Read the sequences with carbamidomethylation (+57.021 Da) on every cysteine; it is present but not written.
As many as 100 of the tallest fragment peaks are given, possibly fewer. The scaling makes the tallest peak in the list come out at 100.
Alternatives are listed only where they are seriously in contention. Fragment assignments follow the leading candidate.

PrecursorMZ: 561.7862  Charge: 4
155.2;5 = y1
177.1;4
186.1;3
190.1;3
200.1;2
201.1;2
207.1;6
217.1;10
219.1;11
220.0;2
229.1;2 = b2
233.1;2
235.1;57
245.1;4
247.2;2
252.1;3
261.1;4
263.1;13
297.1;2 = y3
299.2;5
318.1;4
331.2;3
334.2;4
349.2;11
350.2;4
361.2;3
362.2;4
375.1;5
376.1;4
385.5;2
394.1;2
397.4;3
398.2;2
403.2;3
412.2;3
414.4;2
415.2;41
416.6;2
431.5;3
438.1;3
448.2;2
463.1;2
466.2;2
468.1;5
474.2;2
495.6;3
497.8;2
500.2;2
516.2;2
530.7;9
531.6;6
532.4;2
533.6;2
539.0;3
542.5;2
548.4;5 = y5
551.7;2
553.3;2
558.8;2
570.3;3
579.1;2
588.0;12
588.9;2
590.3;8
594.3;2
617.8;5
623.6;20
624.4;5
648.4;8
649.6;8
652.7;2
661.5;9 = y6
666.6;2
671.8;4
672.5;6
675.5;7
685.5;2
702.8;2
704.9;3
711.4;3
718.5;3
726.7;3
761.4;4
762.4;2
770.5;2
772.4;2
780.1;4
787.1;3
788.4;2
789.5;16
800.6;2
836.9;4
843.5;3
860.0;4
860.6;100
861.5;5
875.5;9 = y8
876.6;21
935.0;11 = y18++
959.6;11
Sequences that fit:
* MPFPVNHGASSEDTLLK(+8.01)DAAK(+8.01), 0.99
Mods: a heavy SILAC label on K17 and a heavy SILAC label on K21 | Source protein: Ubiquitin carboxyl-terminal hydrolase isozyme L1 (UCHL1, P09936) | Precursor neutral mass: 2243.116 Da | Order not fixed by the main ion series: M1-P2, P4-D13, T14-L15, K17-D18

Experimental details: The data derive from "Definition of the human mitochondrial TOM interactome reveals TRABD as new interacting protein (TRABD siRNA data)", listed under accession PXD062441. Species sampled: Homo sapiens. The sample: strain: HEK293 Flp-In T-REx; material: whole cell lysate; medium: SILAC DMEM high glucose with 10% dialyzed FBS; time: 72 h after siRNA transfection; silac mix: TRABD siRNA versus non-targeting siRNA. Proteolysis was carried out with trypsin. Recorded with HCD fragmentation (instrument: Orbitrap Ascend). Expect fragment mass errors of up to 0.5 m/z.